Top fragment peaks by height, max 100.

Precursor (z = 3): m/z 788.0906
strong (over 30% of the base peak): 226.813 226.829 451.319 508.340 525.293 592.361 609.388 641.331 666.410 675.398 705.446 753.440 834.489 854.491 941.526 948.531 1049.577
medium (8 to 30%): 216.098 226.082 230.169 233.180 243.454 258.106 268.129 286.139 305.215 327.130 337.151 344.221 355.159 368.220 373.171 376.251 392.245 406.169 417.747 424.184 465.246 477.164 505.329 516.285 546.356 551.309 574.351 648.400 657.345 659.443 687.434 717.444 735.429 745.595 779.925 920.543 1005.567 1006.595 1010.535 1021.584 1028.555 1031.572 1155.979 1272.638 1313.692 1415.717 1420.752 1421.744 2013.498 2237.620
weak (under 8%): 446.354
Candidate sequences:
1) (tmtpro)-SLSIENTPSTSSTSGTGK(tmtpro), 0.99
Modified residues: a TMTpro tag on the N-terminus and a TMTpro tag on K18
Molecular formula: C86[13C]14H170N22[15N]4O38
Monoisotopic mass: 2361.2520 Da
Error: -0.9 ppm
Matched intensity: 64%
Bond coverage: 15 of 17
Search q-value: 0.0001
Source protein: Flagellar hook-basal body complex protein FliE (fliE, Q6MHX9)
Precursor neutral mass: 2361.250 Da
Order taken from the database: P8-T10
Labelled peaks: 216.098 [int. NT]; 268.129 [int. TPS-H2O]; 286.139 [int. TPS]; 305.215 [whole tag]; 368.220 [y5-H2O^2+]; 373.171 [int. PSTS]; 392.245 [b1]; 451.319 [y1]; 505.329 [b2]; 508.340 [y2]; 574.351 [b3-H2O]; 592.361 [b3]; 609.388 [y3]; 648.400 [y4-H2O]; 657.345 [y11^2+]; 666.410 [y4]; 687.434 [b4-H2O]; 705.446 [b4]; 735.429 [y5-H2O]; 753.440 [y5]; 834.489 [b5]; 854.491 [y6]; 941.526 [y7]; 948.531 [b6]; 1010.535 [y8-H2O]; 1021.584 [a7]; 1028.555 [y8]; 1031.572 [b7-H2O]; 1049.577 [b7]; 1313.692 [y11]; 1421.744 [b11]

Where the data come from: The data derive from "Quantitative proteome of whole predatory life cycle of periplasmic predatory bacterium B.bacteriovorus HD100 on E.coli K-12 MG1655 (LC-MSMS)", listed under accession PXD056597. The origin of the sample is Bdellovibrio bacteriovorus HD100. Sample details: strain: HD100 and K-12 MG1655; material: cell pellet; genotype: wild type; medium: Ca/HEPES buffer. Proteins were digested with trypsin. Instrument: Orbitrap Fusion Lumos.